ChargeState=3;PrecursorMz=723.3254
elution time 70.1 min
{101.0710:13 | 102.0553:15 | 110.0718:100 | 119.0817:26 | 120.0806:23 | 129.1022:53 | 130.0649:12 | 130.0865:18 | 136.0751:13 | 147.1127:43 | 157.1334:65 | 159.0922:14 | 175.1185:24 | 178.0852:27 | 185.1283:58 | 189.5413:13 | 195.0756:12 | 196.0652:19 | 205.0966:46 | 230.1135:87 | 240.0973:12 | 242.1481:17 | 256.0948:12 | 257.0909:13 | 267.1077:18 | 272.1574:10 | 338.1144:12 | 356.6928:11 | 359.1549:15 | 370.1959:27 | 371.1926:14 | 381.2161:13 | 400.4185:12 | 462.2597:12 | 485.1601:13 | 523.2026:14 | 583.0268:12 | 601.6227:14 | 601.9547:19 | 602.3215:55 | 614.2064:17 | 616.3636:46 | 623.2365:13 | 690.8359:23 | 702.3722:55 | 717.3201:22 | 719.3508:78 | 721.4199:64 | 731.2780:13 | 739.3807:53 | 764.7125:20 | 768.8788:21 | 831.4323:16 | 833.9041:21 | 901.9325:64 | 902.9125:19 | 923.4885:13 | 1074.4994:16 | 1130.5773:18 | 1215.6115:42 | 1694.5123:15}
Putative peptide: [Acetyl]-YC[Carbamidomethyl]HEVGPC[Carbamidomethyl]AEALHAQVER
Posterior probability: 65%
Interpreted peaks:
  101.0710 Imm-Q
  102.0553 Imm-E
  110.0718 Imm-H
  136.0751 Imm-Y
  175.1185 y1
  178.0852 a1
  338.1144 a2
  370.1959 y6++
  462.2597 y8++
  485.1601 b3-H2O
  523.2026 b8++
  601.6227 y16+++
  601.9547 y16+++ isotope
  602.3215 y5
  614.2064 b4-H2O
  623.2365 b10++
  690.8359 y12++
  717.3201 p-H2O+++
  719.3508 y13++
  731.2780 b5
  739.3807 y6
  768.8788 y14++
  901.9325 y16++
  923.4885 y8

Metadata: Origin (species): Mus musculus. Experimental condition: strain: E14 embryonic stem cells; material: nuclear extract; genotype: endogenous N-terminal FLAG-HA-tagged Kat6b; treatment: FLAG affinity purification, bait KAT6B; extract: anti-FLAG pull-down eluate, in-gel trypsin digest. Cleaved with trypsin. Note that the data were acquired on Orbitrap Fusion Lumos with HCD fragmentation.